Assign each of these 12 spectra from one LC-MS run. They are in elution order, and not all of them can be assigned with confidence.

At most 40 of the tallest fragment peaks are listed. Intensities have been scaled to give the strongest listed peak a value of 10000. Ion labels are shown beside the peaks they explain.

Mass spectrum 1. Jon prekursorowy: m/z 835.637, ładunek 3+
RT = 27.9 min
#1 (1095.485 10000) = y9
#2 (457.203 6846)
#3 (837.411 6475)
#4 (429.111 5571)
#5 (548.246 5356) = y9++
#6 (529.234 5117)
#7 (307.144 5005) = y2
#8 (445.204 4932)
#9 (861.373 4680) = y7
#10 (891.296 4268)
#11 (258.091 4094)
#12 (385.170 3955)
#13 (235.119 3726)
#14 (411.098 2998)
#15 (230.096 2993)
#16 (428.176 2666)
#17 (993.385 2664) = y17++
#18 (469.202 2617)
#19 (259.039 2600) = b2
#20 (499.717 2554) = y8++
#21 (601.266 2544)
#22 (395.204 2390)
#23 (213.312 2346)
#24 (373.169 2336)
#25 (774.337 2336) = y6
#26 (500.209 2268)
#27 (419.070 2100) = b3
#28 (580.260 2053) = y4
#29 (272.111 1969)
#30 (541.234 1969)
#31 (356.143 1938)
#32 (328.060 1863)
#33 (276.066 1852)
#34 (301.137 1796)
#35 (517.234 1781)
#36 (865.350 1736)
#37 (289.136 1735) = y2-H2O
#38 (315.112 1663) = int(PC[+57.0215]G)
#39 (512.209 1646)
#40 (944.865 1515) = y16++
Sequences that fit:
1. C[+39.9949]DC[+57.0215]TPC[+57.0215]GTEAC[+57.0215]DPHSGHC[+57.0215]LC[+57.0215]K	likely

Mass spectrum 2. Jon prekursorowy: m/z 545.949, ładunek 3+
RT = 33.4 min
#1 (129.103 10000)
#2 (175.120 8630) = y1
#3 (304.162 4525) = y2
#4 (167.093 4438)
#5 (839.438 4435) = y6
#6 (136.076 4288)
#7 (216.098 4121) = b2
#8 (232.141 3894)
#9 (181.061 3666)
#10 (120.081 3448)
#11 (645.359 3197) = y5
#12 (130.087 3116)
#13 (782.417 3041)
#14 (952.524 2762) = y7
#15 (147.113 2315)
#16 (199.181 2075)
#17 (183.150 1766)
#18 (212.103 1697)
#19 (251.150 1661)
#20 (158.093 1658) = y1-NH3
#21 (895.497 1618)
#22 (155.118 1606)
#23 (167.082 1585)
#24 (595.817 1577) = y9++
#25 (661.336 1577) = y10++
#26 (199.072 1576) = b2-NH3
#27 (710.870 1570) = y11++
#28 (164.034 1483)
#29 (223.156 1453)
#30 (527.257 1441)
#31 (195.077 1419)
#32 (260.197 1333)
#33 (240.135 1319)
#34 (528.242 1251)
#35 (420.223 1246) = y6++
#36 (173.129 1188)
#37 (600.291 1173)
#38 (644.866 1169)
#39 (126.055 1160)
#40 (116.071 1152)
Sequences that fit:
1. SQVMTHLH[+57.0215]VIEER	likely

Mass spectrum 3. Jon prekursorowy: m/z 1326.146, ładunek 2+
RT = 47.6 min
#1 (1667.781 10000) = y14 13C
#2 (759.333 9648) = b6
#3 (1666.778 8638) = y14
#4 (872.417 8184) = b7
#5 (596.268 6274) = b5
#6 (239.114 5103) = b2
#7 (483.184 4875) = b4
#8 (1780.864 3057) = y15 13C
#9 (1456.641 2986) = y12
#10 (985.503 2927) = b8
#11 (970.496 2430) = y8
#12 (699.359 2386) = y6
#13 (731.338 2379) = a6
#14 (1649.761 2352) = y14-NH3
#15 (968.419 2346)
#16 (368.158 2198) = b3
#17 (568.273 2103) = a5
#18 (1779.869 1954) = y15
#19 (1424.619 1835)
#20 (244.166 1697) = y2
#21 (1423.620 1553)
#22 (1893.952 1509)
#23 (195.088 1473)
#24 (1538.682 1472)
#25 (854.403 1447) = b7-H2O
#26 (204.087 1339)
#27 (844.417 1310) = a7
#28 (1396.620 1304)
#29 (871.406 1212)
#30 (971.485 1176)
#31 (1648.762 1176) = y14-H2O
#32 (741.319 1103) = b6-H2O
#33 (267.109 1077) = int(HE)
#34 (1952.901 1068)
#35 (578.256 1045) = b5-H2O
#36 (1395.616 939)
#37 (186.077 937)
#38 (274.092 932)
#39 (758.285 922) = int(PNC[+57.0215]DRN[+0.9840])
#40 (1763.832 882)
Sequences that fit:
1. THEDLYIIPIPNC[+57.0215]DRN[+0.9840]GNFHPK	very likely
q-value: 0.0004
Order taken from the database: T1-H2, P9-I10, P11-D14, R15-N16, G17-H20, P21-K22

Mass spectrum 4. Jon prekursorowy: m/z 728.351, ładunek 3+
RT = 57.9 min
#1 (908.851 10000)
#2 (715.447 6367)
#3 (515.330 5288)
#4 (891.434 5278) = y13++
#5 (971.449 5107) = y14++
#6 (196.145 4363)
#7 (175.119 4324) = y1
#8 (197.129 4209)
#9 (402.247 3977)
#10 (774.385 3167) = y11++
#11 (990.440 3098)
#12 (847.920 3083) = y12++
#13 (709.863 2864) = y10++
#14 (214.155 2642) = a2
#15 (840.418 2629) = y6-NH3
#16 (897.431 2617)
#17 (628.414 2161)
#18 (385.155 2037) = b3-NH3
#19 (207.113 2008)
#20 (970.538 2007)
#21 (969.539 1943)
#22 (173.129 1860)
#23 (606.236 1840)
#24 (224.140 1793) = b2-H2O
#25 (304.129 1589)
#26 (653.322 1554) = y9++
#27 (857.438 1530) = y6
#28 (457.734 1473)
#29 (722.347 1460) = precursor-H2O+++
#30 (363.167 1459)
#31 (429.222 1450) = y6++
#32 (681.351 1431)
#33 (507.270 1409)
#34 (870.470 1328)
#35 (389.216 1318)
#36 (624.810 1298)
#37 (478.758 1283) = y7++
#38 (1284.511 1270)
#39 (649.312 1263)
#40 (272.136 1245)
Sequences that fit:
1. QLC[+57.0215]SFEIYE[+57.0215]VPWENRR	long shot
2. QLC[+57.0215]SFE[+57.0215]IYEVPWENRR	long shot

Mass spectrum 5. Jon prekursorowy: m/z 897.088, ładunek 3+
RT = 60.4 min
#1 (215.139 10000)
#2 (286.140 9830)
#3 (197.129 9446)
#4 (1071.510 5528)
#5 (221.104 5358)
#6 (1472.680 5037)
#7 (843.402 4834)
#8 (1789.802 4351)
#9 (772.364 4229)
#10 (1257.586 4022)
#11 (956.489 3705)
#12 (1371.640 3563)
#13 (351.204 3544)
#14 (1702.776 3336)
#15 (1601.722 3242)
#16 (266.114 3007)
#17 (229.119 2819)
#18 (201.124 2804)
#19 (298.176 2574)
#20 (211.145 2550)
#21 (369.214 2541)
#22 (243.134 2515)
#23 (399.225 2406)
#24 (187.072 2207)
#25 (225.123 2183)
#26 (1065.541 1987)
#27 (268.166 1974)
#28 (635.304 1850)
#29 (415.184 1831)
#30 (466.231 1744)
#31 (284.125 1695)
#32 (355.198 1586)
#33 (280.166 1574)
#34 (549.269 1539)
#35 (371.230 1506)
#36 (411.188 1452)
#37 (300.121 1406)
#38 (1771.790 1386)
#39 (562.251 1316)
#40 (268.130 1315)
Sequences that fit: no peptide assigned

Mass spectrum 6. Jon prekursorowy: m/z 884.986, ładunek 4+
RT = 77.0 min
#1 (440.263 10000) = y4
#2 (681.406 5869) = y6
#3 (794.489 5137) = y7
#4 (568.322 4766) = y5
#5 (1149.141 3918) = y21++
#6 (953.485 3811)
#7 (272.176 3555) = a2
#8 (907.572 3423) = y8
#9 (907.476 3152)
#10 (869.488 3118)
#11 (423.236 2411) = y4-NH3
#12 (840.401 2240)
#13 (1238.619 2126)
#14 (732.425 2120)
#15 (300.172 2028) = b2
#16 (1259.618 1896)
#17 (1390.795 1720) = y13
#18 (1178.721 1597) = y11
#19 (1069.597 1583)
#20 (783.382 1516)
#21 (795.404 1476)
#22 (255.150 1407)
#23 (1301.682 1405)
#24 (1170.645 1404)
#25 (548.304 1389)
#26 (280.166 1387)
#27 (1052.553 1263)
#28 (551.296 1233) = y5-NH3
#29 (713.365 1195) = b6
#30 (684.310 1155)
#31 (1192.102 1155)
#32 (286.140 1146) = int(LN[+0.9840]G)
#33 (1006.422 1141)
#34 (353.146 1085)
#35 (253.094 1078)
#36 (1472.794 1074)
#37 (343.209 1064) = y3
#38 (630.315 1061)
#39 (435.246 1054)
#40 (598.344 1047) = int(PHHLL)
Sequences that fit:
1. WLLN[+0.9840]GQPLSMVPPDPHHLLPDGTLLLLQPPAR	very likely
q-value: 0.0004
Order taken from the database: W1-L2, L3-Q6, P7-V11, P12-L19, P20-D21, G22-L24, P30-R32

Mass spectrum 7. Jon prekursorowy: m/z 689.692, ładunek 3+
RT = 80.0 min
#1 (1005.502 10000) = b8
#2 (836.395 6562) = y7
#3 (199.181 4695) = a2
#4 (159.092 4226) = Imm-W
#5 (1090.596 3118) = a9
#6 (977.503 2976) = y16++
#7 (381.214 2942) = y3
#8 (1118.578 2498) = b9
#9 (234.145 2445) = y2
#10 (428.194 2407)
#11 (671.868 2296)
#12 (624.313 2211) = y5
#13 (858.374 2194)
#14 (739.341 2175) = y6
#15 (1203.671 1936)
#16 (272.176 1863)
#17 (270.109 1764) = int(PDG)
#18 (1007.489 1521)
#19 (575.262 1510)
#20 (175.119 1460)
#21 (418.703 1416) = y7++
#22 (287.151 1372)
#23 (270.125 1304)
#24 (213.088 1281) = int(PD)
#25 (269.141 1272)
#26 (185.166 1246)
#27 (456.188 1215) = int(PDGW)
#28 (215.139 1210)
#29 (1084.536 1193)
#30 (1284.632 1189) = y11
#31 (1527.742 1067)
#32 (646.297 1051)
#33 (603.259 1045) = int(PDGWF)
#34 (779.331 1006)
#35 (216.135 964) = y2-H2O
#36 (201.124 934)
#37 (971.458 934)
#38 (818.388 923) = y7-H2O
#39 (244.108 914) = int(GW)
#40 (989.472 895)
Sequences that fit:
1. IIQWLEAEIIPDGWFSK plus a sodium ion in place of a proton (+21.982 Da), site not determined	very likely

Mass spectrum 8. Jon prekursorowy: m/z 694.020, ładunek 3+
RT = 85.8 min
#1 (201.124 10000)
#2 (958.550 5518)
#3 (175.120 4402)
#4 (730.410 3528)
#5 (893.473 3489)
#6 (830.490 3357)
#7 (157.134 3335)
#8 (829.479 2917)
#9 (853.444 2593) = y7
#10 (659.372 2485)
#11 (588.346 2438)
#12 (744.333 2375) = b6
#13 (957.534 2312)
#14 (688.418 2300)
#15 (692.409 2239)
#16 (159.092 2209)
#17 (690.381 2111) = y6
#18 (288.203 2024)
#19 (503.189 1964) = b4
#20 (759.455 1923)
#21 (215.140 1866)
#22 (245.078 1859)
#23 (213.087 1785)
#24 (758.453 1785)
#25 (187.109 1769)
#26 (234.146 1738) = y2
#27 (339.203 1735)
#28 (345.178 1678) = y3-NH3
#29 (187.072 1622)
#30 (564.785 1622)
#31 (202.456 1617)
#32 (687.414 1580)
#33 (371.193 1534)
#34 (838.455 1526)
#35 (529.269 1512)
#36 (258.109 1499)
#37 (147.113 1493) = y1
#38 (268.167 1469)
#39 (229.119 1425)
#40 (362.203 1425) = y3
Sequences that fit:
1. [+57.0215]-NMAEQIIQEIYSQIQSK	long shot
2. NMAE[+57.0215]QIIQEIYSQIQSK	long shot

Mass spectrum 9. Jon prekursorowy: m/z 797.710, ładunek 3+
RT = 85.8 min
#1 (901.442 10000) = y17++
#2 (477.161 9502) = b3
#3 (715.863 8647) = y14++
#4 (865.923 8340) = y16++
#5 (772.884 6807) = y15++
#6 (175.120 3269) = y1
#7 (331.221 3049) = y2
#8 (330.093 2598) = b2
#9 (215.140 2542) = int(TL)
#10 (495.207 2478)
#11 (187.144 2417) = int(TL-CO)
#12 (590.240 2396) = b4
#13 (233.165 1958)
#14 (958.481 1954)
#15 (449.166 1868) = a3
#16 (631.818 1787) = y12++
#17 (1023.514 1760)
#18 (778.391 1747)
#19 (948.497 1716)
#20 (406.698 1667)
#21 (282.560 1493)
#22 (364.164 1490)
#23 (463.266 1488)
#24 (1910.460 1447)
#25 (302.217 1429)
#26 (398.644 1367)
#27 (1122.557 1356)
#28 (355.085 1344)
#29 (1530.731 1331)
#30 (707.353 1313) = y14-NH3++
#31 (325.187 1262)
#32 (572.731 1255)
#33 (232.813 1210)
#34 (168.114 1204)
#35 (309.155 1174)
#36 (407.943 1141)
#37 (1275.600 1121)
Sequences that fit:
1. C[+39.9949]WFLAWNPAGTLLASC[+57.0215]GGDRR	toss-up

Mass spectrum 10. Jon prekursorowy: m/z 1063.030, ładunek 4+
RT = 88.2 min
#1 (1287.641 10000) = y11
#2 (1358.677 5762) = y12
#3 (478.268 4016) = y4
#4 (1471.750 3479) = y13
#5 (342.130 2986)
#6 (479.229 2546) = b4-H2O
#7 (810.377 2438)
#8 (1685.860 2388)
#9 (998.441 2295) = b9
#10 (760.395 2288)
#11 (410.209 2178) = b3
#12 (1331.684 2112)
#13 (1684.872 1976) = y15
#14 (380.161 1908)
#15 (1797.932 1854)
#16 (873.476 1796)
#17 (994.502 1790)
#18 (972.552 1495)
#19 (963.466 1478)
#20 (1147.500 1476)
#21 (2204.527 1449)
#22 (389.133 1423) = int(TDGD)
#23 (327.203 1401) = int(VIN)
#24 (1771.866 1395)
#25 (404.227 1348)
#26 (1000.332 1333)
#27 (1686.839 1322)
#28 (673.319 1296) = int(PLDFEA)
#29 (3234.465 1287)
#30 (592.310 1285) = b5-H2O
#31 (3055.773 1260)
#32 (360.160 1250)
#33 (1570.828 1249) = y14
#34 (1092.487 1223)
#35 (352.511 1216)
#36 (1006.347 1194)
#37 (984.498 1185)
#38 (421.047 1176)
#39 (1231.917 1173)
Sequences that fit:
1. VFYSITDGDPFSQFTIN[+0.9840]FNTGVINVIAPLDFEAHPAYK	long shot
2. VFYSITDGDPFSQFTINFN[+0.9840]TGVINVIAPLDFEAHPAYK	long shot
3. VFYSITDGDPFSQFTINFNTGVINVIAPLDFEAHPAYK isolated at M+1	long shot
4. VFYSITDGDPFSQFTINFNTGVIN[+0.9840]VIAPLDFEAHPAYK	long shot

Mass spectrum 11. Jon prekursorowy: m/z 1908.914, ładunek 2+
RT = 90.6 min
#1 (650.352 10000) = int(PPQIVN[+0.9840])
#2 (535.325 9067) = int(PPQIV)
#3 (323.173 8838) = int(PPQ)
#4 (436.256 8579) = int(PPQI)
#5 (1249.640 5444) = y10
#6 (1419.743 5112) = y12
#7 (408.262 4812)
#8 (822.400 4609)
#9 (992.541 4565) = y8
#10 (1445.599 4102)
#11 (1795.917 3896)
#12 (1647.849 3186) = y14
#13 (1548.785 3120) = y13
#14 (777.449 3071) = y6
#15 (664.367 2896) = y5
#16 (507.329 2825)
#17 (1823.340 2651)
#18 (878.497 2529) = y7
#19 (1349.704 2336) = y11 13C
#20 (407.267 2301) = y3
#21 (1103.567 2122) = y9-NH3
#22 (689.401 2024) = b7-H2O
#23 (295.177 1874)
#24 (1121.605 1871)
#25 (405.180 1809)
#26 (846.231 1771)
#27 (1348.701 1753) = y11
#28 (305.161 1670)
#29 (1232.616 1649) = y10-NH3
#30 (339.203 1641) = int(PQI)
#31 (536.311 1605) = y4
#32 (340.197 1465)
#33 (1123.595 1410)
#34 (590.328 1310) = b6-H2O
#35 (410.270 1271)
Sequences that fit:
1. ATPPQIVN[+0.9840]GDQYC[+57.0215]GDYELFVEAVEQNTLQEFLK	toss-up
2. ATPPQIVNGDQYC[+57.0215]GDYELFVEAVEQNTLQEFLK isolated at M+1	toss-up

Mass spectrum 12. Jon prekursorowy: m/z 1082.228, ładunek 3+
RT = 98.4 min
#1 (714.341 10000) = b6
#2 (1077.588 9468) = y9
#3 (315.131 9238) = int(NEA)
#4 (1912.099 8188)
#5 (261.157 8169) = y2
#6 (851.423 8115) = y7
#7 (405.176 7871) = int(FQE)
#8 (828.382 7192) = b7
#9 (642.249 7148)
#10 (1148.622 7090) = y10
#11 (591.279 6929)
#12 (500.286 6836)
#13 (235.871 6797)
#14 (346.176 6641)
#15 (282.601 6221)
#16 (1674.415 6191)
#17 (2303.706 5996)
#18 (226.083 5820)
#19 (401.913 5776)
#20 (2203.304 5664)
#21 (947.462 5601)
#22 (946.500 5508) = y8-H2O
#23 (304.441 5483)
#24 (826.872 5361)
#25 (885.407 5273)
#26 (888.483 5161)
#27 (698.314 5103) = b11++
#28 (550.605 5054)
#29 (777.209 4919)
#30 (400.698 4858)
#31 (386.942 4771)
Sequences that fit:
1. NKDQEVNFQEYVTFLGALALIYNEALK[+57.0215]G	long shot
2. NKDQEVNFQEYVTFLGALALIYNE[+57.0215]ALKG	long shot

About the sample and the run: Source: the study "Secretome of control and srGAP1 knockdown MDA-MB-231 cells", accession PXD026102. Organism(s): Homo sapiens. Sample conditions: strain: MDA-MB-231; material: conditioned medium (secretome); health: breast cancer; time: 48 h conditioning. The digest was prepared with trypsin. For these measurements the instrument was Q Exactive HF.